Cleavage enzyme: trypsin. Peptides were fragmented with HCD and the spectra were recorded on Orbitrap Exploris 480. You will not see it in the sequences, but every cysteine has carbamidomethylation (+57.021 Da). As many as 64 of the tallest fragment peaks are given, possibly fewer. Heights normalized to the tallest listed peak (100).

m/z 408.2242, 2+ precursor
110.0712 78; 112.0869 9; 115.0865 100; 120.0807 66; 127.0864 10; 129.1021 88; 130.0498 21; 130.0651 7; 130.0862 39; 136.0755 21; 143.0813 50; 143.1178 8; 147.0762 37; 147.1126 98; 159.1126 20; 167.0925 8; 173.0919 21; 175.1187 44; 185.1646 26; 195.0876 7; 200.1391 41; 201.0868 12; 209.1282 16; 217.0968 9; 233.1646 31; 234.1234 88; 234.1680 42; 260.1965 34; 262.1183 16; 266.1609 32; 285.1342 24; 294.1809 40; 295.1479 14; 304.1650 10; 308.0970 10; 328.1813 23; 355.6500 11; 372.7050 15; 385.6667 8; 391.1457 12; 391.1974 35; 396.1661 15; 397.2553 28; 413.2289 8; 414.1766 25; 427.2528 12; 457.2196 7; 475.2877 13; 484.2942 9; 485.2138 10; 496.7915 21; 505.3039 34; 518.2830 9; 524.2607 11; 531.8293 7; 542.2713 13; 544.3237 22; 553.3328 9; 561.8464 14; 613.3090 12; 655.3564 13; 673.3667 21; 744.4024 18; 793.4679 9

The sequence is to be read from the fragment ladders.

Precursor at m/z 408.2242 and 2+, hence neutral mass 814.434 Da.

y series, C-terminal residue first, counted from water plus a proton (19.018):
y2 260.1965: +241.1787 = possibly K + L/I (order not shown)
y3 397.2553: +137.0588 = H
y4 544.3237: +147.0684 = F
y5 673.3667: +129.0430 = E
y6 744.4024: +71.0357 = A
From: last y ion; to: whole peptide (MH+); difference: 71.04 = A

What the steps support is AAEFH[241.1787]; they leave the rest open.

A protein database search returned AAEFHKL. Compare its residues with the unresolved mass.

KL accounts for the 241.1787 gap (calc. 241.179).
The whole peptide comes to 814.434 Da, against 814.434 measured.

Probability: 98%
Peak annotations:
115.0865 → a(2)
110.0712 → H immonium
120.0807 → F immonium
143.0813 → b(2)
260.1965 → y(2)
397.2553 → y(3)
414.1766 → int EFH
328.1813 → y(5)-H2O++
544.3237 → y(4)
673.3667 → y(5)
744.4024 → y(6)
372.7050 → y(6)++
396.1661 → int EFH-H2O
655.3564 → y(5)-H2O
542.2713 → int EFHK
485.2138 → int AEFH
413.2289 → int FHK